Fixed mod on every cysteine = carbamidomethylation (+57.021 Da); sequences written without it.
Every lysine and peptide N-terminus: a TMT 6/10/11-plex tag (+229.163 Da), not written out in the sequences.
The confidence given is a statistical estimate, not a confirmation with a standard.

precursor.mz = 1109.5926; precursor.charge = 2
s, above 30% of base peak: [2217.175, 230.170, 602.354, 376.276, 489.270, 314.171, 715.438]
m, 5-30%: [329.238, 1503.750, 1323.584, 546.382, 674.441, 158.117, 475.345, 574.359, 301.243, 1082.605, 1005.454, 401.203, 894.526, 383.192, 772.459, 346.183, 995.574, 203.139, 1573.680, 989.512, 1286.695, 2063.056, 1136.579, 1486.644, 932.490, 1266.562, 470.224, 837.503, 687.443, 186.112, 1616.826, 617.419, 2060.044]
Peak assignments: 230.170: intact tag | 301.243: a1 | 329.238: b1 | 376.276: y1 | 475.345: y2 | 489.270: b2 | 546.382: y3 | 574.359: a3 | 602.354: b3 | 617.419: y4 | 674.441: y5 | 687.443: a4 | 715.438: b4 | 772.459: b5 | 837.503: y6 | 894.526: y7 | 932.490: b6 | 989.512: b7 | 995.574: y8 | 1082.605: y9 | 1136.579: b8 | 1286.695: y11 | 1503.750: y13 | 1616.826: y14
Candidates, best first:
  VCLIGCGFSTGYGAAVK | 0.99
Precursor mass error: +0.7 ppm | Bond coverage: 16 of 16 | Order not shown by the fragments: none

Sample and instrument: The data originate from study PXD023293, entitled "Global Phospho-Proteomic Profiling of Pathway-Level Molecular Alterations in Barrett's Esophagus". The sample analysed here came from Homo sapiens. Sample conditions: material: esophageal biopsy; multiplexed: Barrett's esophagus, paired adjacent normal and non-Barrett's control biopsies. The enzyme used for digestion was trypsin. For these measurements the instrument was Q Exactive HF-X. Where isotope peaks gave a fragment's charge, it was converted to its singly charged m/z.